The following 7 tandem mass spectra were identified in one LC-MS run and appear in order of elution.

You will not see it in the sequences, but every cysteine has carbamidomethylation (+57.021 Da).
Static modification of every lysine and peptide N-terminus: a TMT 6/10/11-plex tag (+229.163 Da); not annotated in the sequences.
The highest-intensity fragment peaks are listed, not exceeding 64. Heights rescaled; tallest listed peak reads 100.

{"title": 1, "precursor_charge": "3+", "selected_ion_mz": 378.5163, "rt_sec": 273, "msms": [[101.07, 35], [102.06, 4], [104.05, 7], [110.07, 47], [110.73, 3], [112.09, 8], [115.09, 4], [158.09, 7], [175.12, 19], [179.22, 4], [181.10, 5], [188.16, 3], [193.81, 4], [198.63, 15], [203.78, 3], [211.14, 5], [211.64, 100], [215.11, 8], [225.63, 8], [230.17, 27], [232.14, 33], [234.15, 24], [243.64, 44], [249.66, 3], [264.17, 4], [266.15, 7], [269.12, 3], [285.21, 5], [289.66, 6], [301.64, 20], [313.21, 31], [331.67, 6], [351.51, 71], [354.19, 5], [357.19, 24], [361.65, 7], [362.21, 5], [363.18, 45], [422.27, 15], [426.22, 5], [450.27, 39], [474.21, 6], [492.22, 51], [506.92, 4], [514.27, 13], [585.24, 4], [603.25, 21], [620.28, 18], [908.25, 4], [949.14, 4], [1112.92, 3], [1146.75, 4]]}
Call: M(+15.99)HQEMGR [99%]
Fragment matches: 101.07: imm Q | 102.06: imm E | 104.05: imm M | 110.07: imm H | 112.09: imm R-NH3 | 158.09: y1-NH3 | 175.12: y1 | 215.11: y2-NH3 | 230.17: intact tag | 232.14: y2 | 301.64: y5-H2O++ | 357.19: precursor-CH4SO+++ | 363.18: y3 | 450.27: b2-CH4SO | 474.21: y4-H2O | 492.22: y4 | 514.27: b2 | 603.25: y5-NH3 | 620.28: y5

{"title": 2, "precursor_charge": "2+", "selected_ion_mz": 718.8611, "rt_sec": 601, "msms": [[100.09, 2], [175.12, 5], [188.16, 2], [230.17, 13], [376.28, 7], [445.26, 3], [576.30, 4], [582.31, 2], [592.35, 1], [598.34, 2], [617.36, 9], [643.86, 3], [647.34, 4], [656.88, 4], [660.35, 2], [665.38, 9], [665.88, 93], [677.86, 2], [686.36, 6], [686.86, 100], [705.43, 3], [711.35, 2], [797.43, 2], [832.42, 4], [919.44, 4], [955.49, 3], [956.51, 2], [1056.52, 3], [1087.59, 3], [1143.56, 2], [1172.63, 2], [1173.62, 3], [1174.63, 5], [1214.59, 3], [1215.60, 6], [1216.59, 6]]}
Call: SGAMAANSPVM(+15.99)R [90%]
Fragment matches: 175.12: y1 | 230.17: intact tag | 445.26: b3 | 576.30: b4 | 647.34: b5 | 686.86: precursor-CH4SO++ | 797.43: y8-CH4SO | 832.42: b7 | 919.44: b8 | 1056.52: y11-CH4SO

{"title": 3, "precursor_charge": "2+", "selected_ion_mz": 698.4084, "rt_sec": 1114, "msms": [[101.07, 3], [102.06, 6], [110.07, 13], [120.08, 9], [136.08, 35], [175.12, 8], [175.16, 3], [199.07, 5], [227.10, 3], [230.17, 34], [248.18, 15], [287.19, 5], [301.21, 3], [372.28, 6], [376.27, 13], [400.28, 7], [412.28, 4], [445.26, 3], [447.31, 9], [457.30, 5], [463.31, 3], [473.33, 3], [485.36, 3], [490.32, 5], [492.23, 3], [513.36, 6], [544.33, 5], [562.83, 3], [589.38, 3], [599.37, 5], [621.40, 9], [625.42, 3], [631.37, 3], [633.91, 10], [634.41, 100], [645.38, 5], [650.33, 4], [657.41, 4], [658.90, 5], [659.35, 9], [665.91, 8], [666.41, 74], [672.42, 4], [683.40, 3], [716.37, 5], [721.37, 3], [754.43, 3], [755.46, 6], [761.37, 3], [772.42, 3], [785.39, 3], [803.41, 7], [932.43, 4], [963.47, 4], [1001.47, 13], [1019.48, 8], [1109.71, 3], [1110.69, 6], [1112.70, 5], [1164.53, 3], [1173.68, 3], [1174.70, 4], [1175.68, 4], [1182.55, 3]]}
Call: GLLM(+15.99)M(+15.99)VNK [90%]
Fragment matches: 230.17: intact tag | 287.19: b1 | 372.28: a2 | 376.27: y1 | 400.28: b2 | 485.36: a3 | 490.32: y2 | 513.36: b3 | 589.38: y3 | 666.41: precursor-CH4SO++ | 672.42: y4-CH4SO

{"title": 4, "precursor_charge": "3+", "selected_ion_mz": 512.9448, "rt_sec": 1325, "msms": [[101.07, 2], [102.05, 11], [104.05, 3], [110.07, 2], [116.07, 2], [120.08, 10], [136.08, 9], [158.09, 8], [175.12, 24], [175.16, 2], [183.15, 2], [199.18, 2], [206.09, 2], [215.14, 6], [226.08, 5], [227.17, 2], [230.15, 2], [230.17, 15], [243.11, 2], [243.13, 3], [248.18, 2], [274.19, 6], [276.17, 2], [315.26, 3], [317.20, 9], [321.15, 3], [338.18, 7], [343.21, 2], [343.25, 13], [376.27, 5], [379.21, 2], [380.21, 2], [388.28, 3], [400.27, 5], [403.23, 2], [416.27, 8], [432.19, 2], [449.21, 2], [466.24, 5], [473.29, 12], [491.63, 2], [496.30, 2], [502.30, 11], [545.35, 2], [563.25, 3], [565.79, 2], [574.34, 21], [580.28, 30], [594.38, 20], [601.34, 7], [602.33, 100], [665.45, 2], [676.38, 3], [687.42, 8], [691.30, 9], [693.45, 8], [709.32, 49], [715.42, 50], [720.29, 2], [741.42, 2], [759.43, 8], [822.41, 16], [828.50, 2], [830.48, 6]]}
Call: SVGELLENQYR [99%]
Fragment matches: 101.07: imm Q | 102.05: imm E | 136.08: imm Y | 158.09: y1-NH3 | 175.12: y1 | 199.18: internal-LL-CO | 215.14: internal-EL-CO | 227.17: internal-LL | 230.17: intact tag | 243.11: internal-NQ | 243.13: internal-EL | 317.20: b1 | 321.15: y2-NH3 | 338.18: y2 | 388.28: a2 | 416.27: b2 | 449.21: y3-NH3 | 466.24: y3 | 473.29: b3 | 563.25: y4-NH3 | 574.34: a4 | 580.28: y4 | 602.33: b4 | 687.42: a5 | 691.30: y5-H2O | 709.32: y5 | 715.42: b5 | 822.41: y6 | 828.50: b6

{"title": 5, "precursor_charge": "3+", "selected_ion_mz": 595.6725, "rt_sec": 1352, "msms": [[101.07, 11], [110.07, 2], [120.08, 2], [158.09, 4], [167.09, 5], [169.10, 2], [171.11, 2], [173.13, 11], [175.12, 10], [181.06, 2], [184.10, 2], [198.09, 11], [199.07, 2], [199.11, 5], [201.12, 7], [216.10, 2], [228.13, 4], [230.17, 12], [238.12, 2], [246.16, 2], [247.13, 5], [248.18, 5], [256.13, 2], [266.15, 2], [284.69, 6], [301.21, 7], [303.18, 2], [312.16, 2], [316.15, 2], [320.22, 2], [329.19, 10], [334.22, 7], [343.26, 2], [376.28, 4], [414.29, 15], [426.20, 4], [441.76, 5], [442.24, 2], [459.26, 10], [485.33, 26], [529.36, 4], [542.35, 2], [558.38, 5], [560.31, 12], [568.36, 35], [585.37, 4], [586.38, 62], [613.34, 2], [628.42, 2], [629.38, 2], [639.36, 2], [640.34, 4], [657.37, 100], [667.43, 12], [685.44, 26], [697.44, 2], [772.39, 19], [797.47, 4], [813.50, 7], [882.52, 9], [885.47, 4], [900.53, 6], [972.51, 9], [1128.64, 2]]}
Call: ALATVQSLDPTGVGAR [99%]
Fragment matches: 101.07: imm Q | 158.09: y1-NH3 | 171.11: internal-PT-CO | 173.13: internal-TV-CO | 175.12: y1 | 198.09: internal-QS-H2O | 199.11: internal-PT | 201.12: internal-TV | 216.10: internal-QS | 228.13: internal-VQ | 230.17: intact tag | 238.12: internal-PTG-H2O | 246.16: y2 | 256.13: internal-PTG | 301.21: b1 | 303.18: y3 | 316.15: internal-SLD | 329.19: y7++ | 414.29: b2 | 442.24: y5-NH3 | 459.26: y5 | 485.33: b3 | 558.38: a4 | 560.31: y6 | 568.36: b4-H2O | 586.38: b4 | 639.36: y7-H2O | 640.34: y7-NH3 | 657.37: y7 | 667.43: b5-H2O | 685.44: b5 | 772.39: y8 | 813.50: b6 | 882.52: b7-H2O | 885.47: y9 | 900.53: b7 | 972.51: y10 | 1128.64: b9

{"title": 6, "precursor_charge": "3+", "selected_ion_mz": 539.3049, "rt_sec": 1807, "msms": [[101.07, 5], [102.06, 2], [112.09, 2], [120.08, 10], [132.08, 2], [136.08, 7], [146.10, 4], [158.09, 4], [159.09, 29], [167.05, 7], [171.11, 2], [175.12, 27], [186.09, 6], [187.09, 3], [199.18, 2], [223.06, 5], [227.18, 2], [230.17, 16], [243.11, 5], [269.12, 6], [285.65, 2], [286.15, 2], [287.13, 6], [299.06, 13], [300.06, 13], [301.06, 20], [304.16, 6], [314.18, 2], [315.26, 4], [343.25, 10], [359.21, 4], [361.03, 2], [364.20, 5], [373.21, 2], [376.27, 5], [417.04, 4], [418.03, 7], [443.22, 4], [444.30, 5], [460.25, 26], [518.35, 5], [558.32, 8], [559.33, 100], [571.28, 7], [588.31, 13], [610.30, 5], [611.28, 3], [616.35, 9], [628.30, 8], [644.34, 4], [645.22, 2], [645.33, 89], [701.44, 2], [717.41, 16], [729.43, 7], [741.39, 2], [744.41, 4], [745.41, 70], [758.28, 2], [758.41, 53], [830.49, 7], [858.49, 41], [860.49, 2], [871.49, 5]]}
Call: LTDWLLGQGVER [99%]
Fragment matches: 101.07: imm Q | 102.06: imm E | 112.09: imm R-NH3 | 158.09: y1-NH3 | 159.09: imm W | 171.11: internal-LG | 175.12: y1 | 186.09: internal-GQ | 199.18: internal-LL-CO | 227.18: internal-LL | 230.17: intact tag | 243.11: internal-GQG | 285.65: y5-H2O++ | 286.15: y2-H2O | 287.13: y2-NH3 | 304.16: y2 | 315.26: a1 | 343.25: b1 | 443.22: y4-NH3 | 444.30: b2 | 460.25: y4 | 559.33: b3 | 571.28: y5-NH3 | 588.31: y5 | 628.30: y6-NH3 | 645.33: y6 | 717.41: a4 | 741.39: y7-NH3 | 745.41: b4 | 758.41: y7 | 858.49: b5 | 871.49: y8

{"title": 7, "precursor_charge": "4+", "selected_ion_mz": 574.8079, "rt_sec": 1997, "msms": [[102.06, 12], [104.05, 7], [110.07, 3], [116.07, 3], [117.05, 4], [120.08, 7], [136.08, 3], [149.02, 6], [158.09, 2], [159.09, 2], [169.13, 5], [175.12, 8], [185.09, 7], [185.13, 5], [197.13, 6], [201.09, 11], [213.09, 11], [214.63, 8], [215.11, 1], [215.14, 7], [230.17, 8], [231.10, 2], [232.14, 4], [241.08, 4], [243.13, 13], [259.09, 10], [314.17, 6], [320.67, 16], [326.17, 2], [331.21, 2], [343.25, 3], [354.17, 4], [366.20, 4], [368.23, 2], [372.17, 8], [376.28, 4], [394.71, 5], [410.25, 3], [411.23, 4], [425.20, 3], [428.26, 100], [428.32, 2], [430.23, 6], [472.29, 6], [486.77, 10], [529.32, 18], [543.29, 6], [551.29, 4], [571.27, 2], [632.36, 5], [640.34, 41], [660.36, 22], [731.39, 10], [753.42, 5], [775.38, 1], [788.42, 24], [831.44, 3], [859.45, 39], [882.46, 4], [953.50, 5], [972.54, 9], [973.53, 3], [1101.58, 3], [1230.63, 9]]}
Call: IEGMAGALEEIAELPDPVGR [99%]
Fragment matches: 102.06: imm E | 104.05: imm M | 158.09: y1-NH3 | 169.13: internal-PV-CO | 175.12: y1 | 185.09: internal-PD-CO | 185.13: internal-AL | 197.13: internal-PV | 201.09: internal-AE | 213.09: internal-PD | 214.63: y4++ | 215.11: y2-NH3 | 215.14: internal-LE-CO | 230.17: intact tag | 231.10: internal-EE-CO | 232.14: y2 | 241.08: internal-EE-H2O | 243.13: internal-LE | 259.09: internal-EE | 314.17: internal-ALE | 320.67: y6++ | 326.17: internal-LPD | 331.21: y3 | 343.25: b1 | 354.17: internal-LEE-H2O | 372.17: internal-LEE | 410.25: y4-H2O | 411.23: y4-NH3 | 428.26: y4 | 472.29: b2 | 529.32: b3 | 543.29: y5 | 632.36: a4 | 640.34: y6 | 660.36: b4 | 731.39: b5 | 753.42: y7 | 788.42: b6 | 859.45: b7 | 882.46: y8 | 953.50: y9 | 972.54: b8 | 1101.58: b9 | 1230.63: b10

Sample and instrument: organism=Qipengyuania flava. Recorded for this sample: strain: 21-3; genome: CP032228; material: cells; genotype: wild type; medium: 2216E marine broth in artificial seawater. The digestion used trypsin. Instrument and fragmentation method: Q Exactive Plus, HCD.